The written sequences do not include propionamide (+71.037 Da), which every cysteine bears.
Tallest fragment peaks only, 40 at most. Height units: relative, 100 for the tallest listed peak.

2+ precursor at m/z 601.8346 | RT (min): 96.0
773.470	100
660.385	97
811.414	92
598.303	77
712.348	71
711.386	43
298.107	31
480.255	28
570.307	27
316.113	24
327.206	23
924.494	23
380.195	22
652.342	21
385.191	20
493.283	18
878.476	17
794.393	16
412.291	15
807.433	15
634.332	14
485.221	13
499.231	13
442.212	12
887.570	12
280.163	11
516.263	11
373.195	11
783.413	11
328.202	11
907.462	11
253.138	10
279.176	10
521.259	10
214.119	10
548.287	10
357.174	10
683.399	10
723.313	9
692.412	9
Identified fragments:
y2+ 279.176
b2+ 214.119
b4+ 485.221
b5+ 598.303
b7+ 712.348
b8+ 811.414
b9+ 924.494
b8-NH3+ 794.393
b9-NH3+ 907.462
a5+ 570.307
internal-IGGV 327.206
internal-PCI 385.191
internal-PCIG 442.212
internal-NPCI 499.231
Candidates:
1) VNPCIGGVILF (confident)
Calculated mass: 1201.6529 Da; Mass error: +1.4 ppm; Share of listed intensity explained: 42%; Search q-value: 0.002

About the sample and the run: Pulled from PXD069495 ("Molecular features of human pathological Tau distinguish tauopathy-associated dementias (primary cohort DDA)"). Source organism: Homo sapiens. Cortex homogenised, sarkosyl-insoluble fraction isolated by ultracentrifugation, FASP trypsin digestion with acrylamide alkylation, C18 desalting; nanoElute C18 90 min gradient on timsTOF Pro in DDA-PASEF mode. Sample details: material: cerebral cortex; clinical group: chronic traumatic encephalopathy; extract: sarkosyl-insoluble fraction. enzyme=trypsin. Recorded on timsTOF Pro.